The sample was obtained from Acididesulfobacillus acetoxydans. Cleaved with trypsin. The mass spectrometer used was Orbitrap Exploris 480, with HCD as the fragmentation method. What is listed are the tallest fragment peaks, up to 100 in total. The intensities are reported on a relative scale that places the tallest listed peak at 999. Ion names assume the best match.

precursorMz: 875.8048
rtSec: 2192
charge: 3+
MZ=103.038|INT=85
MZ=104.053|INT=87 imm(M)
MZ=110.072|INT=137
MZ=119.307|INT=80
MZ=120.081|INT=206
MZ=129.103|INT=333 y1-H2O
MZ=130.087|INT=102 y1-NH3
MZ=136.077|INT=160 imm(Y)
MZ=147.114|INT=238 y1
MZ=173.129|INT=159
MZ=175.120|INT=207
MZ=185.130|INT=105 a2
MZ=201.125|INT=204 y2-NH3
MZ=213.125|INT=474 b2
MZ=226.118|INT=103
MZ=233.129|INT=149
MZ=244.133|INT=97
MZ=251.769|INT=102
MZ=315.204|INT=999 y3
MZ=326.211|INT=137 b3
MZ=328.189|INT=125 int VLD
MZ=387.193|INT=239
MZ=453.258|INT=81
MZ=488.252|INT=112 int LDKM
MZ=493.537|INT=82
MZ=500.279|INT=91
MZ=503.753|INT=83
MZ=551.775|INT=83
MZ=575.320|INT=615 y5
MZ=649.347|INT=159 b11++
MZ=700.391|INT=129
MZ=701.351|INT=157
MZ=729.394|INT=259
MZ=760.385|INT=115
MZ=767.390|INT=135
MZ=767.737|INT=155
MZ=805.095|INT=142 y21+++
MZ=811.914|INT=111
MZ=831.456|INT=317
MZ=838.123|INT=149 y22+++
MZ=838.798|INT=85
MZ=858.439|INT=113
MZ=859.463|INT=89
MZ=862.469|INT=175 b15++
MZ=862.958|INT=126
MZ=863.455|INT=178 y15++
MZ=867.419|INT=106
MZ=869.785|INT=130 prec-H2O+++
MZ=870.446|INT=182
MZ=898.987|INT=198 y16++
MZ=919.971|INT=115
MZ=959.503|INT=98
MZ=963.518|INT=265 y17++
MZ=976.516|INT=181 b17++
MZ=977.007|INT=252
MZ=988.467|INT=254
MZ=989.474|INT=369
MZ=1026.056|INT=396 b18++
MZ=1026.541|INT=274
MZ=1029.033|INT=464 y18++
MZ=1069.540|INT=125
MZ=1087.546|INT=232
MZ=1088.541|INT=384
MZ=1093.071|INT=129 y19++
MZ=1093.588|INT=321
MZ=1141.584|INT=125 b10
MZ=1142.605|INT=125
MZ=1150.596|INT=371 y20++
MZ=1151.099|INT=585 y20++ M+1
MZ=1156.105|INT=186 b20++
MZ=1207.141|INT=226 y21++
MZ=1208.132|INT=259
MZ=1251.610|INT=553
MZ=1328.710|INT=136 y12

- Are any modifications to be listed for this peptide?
  Yes. To report: acetylation on the N-terminus.

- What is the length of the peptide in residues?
  23 amino acid residues.

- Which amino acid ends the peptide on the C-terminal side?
  That is lysine (K).

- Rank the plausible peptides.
  [Acetyl]-AVLDKMEAQLRPVETPMVPYPAK [very high]